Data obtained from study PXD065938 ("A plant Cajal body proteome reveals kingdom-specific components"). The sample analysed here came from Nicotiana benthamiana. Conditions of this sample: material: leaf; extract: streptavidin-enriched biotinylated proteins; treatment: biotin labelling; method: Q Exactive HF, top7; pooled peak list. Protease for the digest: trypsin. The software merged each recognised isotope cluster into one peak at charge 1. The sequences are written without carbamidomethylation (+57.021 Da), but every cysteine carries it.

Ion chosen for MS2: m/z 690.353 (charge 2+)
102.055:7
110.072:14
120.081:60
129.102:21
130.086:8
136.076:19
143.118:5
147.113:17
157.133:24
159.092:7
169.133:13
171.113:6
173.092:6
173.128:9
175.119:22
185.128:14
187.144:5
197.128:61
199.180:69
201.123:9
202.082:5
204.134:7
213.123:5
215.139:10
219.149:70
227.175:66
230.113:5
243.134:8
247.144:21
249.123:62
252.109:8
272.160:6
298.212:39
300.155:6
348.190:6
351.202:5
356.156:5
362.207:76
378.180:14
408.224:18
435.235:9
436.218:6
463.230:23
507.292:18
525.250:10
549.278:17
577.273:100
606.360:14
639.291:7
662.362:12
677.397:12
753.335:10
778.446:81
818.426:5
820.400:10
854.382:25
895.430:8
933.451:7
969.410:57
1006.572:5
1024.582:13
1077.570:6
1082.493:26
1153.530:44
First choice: LLAIDTNNFCAK
Confidence: confident
Mods: only the fixed ones; Formula: C60H98N16O19S; Matched intensity: 46%; Cleavages seen: 9 of 11; Neutral mass: 1378.691 Da
Annotated peaks: 120.08: F immonium; 129.10: y1-H2O; 130.09: y1-NH3; 147.11: y1; 157.13: LA-CO internal; 185.13: LA internal; 199.18: a2; 201.12: y2-NH3; 227.18: b2; 298.21: b3; 300.16: AID internal; 378.18: y3; 525.25: y4; 577.27: y10^2; 639.29: y5; 753.34: y6; 854.38: y7; 969.41: y8; 1082.49: y9; 1153.53: y10